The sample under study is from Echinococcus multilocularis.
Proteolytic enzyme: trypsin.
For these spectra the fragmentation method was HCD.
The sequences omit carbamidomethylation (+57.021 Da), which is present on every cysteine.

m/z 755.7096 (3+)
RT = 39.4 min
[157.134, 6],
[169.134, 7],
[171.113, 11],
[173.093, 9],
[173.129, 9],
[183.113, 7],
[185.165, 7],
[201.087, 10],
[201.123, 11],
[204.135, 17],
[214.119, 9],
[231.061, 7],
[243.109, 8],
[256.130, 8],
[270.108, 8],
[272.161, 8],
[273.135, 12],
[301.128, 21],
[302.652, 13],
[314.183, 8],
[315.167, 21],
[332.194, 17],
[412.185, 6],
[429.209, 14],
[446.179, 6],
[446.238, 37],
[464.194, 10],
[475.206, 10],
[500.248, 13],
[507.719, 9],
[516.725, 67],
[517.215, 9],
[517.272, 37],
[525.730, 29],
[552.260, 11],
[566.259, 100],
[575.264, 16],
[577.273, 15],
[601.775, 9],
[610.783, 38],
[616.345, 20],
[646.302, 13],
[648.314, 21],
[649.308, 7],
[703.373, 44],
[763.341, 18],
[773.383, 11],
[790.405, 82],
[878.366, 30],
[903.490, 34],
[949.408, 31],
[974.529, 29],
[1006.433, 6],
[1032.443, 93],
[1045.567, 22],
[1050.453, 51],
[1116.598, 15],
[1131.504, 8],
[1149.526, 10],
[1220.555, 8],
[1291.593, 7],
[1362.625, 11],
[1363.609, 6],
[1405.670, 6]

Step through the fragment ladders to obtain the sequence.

The precursor is at m/z 755.7096, its charge is 3+, and its neutral mass is 2264.107 Da.

In the y series, reading runs from the C-terminus and begins at water plus a proton (19.018):
y2 204.135: +185.117 = maybe G + K; order not shown
y3 332.194: +128.059 = Q
y4 446.238: +114.044 = N
y5 517.272: +71.034 = A
y6 616.345: +99.073 = V
y7 703.373: +87.028 = S
y8 790.405: +87.032 = S
y9 903.490: +113.085 = L/I
y10 974.529: +71.039 = A
y11 1045.567: +71.038 = A
y12 1116.598: +71.031 = A
From the end of the y ladder to the whole peptide (MH+): 1148.52 = an open gap

b-ion series, N-terminus onward, starting at 1.007 (a proton):
b2 301.128: +300.121 = maybe H + Y, or N + W; order not shown
b3 464.194: +163.066 = Y
b4 577.273: +113.079 = L/I
b5 648.314: +71.041 = A
b6 763.341: +115.027 = D
b7 878.366: +115.025 = D
b8 949.408: +71.042 = A
b9 1050.453: +101.045 = T
b10 1149.526: +99.073 = V
b11 1220.555: +71.029 = A
b12 1291.593: +71.038 = A
b13 1362.625: +71.032 = A

Result: <gap 300.121>YLADDATVAAALSSVANQ<gap 185.117>, incomplete where a mass is shown. Read L as L or I.

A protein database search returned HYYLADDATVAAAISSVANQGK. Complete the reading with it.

HY weighs 300.122, for the gap of 300.121.
GK weighs 185.116, for the gap of 185.117.
The whole peptide comes to 2264.107 Da, against 2264.107 measured.

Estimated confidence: 0.99
Identified fragments:
171.113 internal VA
173.093 internal AT
173.129 internal TV-CO
183.113 internal TV-H2O
201.123 internal TV
204.135 y2
214.119 internal AAA
231.061 internal DD
243.109 internal NQ
272.161 internal ATV
273.135 a2
301.128 b2
314.183 y3-H2O
315.167 y3-NH3
332.194 y3
429.209 y4-NH3
446.179 b3-H2O
446.238 y4
464.194 b3
475.206 b8++
500.248 y5-NH3
516.725 b9-H2O++
517.272 y5
525.730 b9++
566.259 b10-H2O++
575.264 b10++
577.273 b4
601.775 b11-H2O++
610.783 b11++
616.345 y6
646.302 b12++
648.314 b5
703.373 y7
763.341 b6
773.383 y8-NH3
790.405 y8
878.366 b7
903.490 y9
949.408 b8
974.529 y10
1032.443 b9-H2O
1045.567 y11
1050.453 b9
1116.598 y12
1131.504 b10-H2O
1149.526 b10
1220.555 b11
1291.593 b12
1362.625 b13